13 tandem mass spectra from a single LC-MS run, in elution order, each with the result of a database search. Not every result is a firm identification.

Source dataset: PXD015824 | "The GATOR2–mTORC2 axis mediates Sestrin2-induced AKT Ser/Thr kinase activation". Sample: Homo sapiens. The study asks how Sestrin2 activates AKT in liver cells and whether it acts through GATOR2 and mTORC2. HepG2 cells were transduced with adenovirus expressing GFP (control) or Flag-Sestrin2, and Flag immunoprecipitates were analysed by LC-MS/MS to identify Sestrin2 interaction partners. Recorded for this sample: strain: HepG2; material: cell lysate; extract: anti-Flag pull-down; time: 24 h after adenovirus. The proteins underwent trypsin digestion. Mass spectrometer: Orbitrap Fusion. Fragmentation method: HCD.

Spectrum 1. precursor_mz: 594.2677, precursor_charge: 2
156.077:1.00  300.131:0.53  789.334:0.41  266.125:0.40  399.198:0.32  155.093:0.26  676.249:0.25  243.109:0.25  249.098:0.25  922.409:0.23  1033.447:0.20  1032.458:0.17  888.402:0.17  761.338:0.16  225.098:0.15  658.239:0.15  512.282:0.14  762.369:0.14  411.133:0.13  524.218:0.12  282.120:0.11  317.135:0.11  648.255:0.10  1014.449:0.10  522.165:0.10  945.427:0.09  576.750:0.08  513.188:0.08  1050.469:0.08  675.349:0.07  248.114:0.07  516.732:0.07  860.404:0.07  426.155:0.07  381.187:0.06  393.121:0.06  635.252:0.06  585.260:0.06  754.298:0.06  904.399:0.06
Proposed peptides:
1. HQC[Carbamidomethyl]SYLVGSH	99%
Interpreted peaks: y1 at 156.077, y2 at 243.109, y3 at 300.131, y4 at 399.198, y5 at 512.282, y6 at 675.349, y8 at 922.409, y9 at 1050.469, b2 at 266.125, b3 at 426.155, b4 at 513.188, b5 at 676.249, b6 at 789.334, b7 at 888.402, b8 at 945.427, b9 at 1032.458, b9^2 at 516.732, y2-H2O at 225.098, y3-H2O at 282.120, y4-H2O at 381.187, y8-H2O at 904.399, y9-NH3 at 1033.447, b2-H2O at 248.114, b2-NH3 at 249.098, b5-H2O at 658.239, b9-H2O at 1014.449, a5 at 648.255, a6 at 761.338, a7 at 860.404, precursor-H2O^2 at 585.260, internal-C[Carbamidomethyl]SY-H2O at 393.121, internal-C[Carbamidomethyl]SY at 411.133, internal-C[Carbamidomethyl]SYL at 524.218

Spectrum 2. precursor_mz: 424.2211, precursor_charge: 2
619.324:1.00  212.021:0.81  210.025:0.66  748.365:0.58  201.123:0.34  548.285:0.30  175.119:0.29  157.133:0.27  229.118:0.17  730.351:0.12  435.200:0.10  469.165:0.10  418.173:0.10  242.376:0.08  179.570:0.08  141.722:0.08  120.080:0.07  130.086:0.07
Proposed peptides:
1. VEALMER	99%
Interpreted peaks: y1 at 175.119, y3 at 435.200, y4 at 548.285, y5 at 619.324, y6 at 748.365, b2 at 229.118, y3-NH3 at 418.173, y6-H2O at 730.351, a2 at 201.123

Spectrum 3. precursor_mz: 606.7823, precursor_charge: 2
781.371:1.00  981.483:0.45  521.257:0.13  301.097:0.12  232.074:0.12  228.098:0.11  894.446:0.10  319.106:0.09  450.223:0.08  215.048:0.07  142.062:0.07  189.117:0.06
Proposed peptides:
1. AC[Carbamidomethyl]SLAKTAFDE	85%
Interpreted peaks: y7 at 781.371, y8 at 894.446, y9 at 981.483, b2 at 232.074, b3 at 319.106, b3-H2O at 301.097

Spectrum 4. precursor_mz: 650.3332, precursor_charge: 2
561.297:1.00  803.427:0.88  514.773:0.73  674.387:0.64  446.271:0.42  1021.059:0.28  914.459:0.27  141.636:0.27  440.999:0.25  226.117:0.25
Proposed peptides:
1. IGYYEIDRTIG	90%
Interpreted peaks: y4 at 446.271, y5 at 561.297, y6 at 674.387, y7 at 803.427

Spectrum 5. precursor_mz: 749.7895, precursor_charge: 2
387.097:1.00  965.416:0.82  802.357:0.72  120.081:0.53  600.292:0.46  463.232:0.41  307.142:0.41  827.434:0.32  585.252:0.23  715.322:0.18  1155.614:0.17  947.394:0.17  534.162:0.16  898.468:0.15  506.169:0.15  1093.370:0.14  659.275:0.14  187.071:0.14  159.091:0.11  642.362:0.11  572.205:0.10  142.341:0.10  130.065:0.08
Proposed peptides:
1. C[Pyro-carbamidomethyl]GEGFYSDHGVC[Carbamidomethyl]K	70%
Interpreted peaks: y2 at 307.142, y4 at 463.232, y5 at 600.292, y6 at 715.322, y7 at 802.357, y8 at 965.416, y10^2 at 585.252, b4 at 387.097, b5 at 534.162, b10 at 1093.370, y8-H2O at 947.394, a5 at 506.169, internal-GE at 187.071, immonium F at 120.081

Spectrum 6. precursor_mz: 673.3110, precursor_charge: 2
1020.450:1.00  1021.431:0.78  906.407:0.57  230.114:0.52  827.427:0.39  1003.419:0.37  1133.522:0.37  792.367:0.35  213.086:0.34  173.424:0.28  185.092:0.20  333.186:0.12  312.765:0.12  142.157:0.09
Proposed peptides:
1. DPLNNS[Dehydrated]GGFESAR	20%
2. DPLNNSGGFE[Dehydrated]SAR	15%
Interpreted peaks, assuming the first: y3 at 333.186, y8 at 792.367, y9 at 906.407, y10 at 1020.450, y11 at 1133.522, b2 at 213.086, y10-NH3 at 1003.419, a2 at 185.092

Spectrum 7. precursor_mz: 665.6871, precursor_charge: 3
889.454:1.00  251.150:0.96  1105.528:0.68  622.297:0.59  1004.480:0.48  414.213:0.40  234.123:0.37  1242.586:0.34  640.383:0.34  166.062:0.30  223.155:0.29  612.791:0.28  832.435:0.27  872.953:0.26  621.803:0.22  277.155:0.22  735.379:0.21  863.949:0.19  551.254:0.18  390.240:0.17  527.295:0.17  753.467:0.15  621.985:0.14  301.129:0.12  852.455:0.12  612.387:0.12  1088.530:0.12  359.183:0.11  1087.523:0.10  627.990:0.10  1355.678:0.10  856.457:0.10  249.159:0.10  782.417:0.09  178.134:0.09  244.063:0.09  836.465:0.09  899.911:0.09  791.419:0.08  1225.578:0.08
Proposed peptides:
1. LHYLLLHTDGPLASSW[Oxidation]R	70%
Interpreted peaks: y4 at 551.254, y5 at 622.297, y6 at 735.379, y7 at 832.435, y8 at 889.454, y9 at 1004.480, y10 at 1105.528, y11 at 1242.586, y11^2 at 621.803, y12 at 1355.678, y14^2 at 791.419, y15^2 at 872.953, y16^3 at 627.990, b2 at 251.150, b3 at 414.213, b4 at 527.295, b5 at 640.383, b6 at 753.467, y6-H2O^2 at 359.183, y10-H2O at 1087.523, y11-H2O^2 at 612.791, y14-H2O^2 at 782.417, y15-H2O^2 at 863.949, a2 at 223.155, a5 at 612.387, internal-YL-CO at 249.159, internal-YL at 277.155, internal-HY at 301.129, internal-YLL at 390.240, y10-H2O isotope at 1088.530

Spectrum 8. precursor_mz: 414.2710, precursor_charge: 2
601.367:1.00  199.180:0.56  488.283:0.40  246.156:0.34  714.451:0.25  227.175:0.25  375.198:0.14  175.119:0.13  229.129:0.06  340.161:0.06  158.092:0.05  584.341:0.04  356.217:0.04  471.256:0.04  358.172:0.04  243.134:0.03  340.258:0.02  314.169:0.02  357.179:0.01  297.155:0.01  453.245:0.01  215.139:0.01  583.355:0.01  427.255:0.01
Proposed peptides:
1. LLLIEAR	50%
2. LLLLEAR	50%
Interpreted peaks, assuming the first: y1 at 175.119, y2 at 246.156, y3 at 375.198, y4 at 488.283, y5 at 601.367, y6 at 714.451, b2 at 227.175, b3 at 340.258, y1-NH3 at 158.092, y2-NH3 at 229.129, y3-NH3 at 358.172, y4-NH3 at 471.256, y5-H2O at 583.355, y5-NH3 at 584.341, a2 at 199.180, internal-IE-CO at 215.139, internal-IE at 243.134, internal-IEA at 314.169, internal-LIE at 356.217, internal-LIEA at 427.255

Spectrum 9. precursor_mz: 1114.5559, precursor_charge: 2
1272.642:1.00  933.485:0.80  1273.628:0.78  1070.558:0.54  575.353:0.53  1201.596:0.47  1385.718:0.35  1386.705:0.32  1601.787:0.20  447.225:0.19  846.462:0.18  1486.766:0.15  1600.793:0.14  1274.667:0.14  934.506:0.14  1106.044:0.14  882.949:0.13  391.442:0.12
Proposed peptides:
1. YSLTYNTIAMHSGVDTSVLR	90%
Interpreted peaks: y5 at 575.353, y8 at 846.462, y9 at 933.485, y10 at 1070.558, y11 at 1201.596, y12 at 1272.642, y13 at 1385.718, y14 at 1486.766, y15 at 1600.793, b4-H2O at 447.225, precursor-NH3^2 at 1106.044, y15 isotope at 1601.787

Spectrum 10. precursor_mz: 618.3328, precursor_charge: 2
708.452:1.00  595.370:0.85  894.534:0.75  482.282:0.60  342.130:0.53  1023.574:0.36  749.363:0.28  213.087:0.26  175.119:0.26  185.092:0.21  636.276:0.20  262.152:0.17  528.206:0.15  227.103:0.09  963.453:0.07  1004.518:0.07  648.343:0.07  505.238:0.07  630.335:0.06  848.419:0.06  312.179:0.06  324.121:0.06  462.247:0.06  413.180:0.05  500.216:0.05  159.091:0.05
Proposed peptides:
1. DPEWLLGLHR	99%
Interpreted peaks: y1 at 175.119, y2 at 312.179, y4 at 482.282, y5 at 595.370, y6 at 708.452, y7 at 894.534, y8 at 1023.574, b2 at 213.087, b3 at 342.130, b4 at 528.206, b3-H2O at 324.121, a2 at 185.092, a4 at 500.216, internal-PE at 227.103, internal-PEW at 413.180, immonium W at 159.091

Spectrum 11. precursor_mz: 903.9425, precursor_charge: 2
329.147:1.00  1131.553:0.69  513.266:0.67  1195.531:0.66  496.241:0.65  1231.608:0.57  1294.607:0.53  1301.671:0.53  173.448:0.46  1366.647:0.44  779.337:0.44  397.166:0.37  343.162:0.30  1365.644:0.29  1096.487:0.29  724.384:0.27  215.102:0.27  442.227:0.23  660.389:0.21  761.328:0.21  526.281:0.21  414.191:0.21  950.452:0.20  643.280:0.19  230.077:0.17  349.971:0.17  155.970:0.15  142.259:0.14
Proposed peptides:
1. VDNLAVVM[Oxidation]GLHPDYFT	90%
Interpreted peaks: y6 at 779.337, y9 at 1096.487, y10 at 1195.531, y11 at 1294.607, y12 at 1365.644, b2 at 215.102, b3 at 329.147, b4 at 442.227, b5 at 513.266, y6-H2O at 761.328, b5-NH3 at 496.241, internal-DN at 230.077, internal-DNL at 343.162, y12 isotope at 1366.647

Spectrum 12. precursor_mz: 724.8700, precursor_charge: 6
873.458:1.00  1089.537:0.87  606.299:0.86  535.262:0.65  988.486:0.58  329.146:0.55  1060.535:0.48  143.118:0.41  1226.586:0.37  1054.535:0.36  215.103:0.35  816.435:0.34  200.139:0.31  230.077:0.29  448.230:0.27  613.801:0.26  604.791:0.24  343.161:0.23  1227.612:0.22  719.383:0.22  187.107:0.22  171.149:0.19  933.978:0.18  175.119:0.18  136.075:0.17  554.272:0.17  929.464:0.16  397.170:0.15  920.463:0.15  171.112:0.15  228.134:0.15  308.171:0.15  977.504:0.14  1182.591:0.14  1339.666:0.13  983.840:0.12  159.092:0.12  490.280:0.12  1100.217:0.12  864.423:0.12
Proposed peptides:
1. VDNLAVVM[Oxidation]GLHPDYFTSFWRLHYLLLHTDGPLASSWR via the M+1 peak	35%
Interpreted peaks: y1 at 175.119, y3 at 448.230, y4 at 535.262, y5 at 606.299, y6 at 719.383, y7 at 816.435, y8 at 873.458, y9 at 988.486, y10 at 1089.537, y11 at 1226.586, y11^2 at 613.801, y12 at 1339.666, b2 at 215.103, b3 at 329.146, y11-H2O^2 at 604.791, a2 at 187.107, internal-AV-CO at 143.118, internal-AV at 171.112, internal-NL-CO at 200.139, internal-NL at 228.134, internal-DN at 230.077, internal-GLH at 308.171, internal-DNL at 343.161, immonium Y at 136.075, immonium W at 159.092

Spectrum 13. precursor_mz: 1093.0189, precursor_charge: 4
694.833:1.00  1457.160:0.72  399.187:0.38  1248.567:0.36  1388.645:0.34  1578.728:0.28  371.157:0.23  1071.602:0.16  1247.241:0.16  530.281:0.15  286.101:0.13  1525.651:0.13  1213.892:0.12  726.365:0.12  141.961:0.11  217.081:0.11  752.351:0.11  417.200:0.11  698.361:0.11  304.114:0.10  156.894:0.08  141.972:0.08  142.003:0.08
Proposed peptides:
1. SESLLVTPSADILEPSPHPDMLC[Carbamidomethyl]FVEDPTFGYEDFTRR via the M+1 peak	60%
Interpreted peaks: y11 at 1388.645, y11^2 at 694.833, y12^2 at 752.351, y24^2 at 1457.160, y32^3 at 1247.241, b2 at 217.081, b3 at 304.114, b4 at 417.200, b5 at 530.281, b3-H2O at 286.101, b4-H2O at 399.187, internal-PSAD at 371.157